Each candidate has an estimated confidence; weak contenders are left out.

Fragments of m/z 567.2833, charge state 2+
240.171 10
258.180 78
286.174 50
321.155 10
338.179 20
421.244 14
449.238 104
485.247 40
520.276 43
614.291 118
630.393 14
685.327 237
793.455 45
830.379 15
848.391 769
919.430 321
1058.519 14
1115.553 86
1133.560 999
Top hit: K[hydroxyisobutyryl]AYAEFYR (highly likely)
Mods: hydroxyisobutyrylation on K1
Calculated monoisotopic mass: 1132.5553 Da
Precursor error: -2.9 ppm
From protein: Cytochrome c oxidase subunit 6C (Cox6c, Q9CPQ1)
Species: Mus musculus
Observed mass: 1132.552 Da
Explained peaks: 258.180: a2, 286.174: b2, 321.155: y2-NH3, 338.179: y2, 421.244: a3, 449.238: b3, 485.247: y3, 520.276: b4, 614.291: y4, 685.327: y5, 830.379: y6-H2O, 848.391: y6, 919.430: y7, 1133.560: precursor

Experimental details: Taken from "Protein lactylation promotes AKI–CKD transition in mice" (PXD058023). The sample was obtained from Mus musculus. Recorded for this sample: material: kidney. Enzymatic digestion was performed using trypsin. Data were collected on timsTOF Pro. Fragment m/z values are singly charged equivalents where a charge could be assigned, and as recorded otherwise.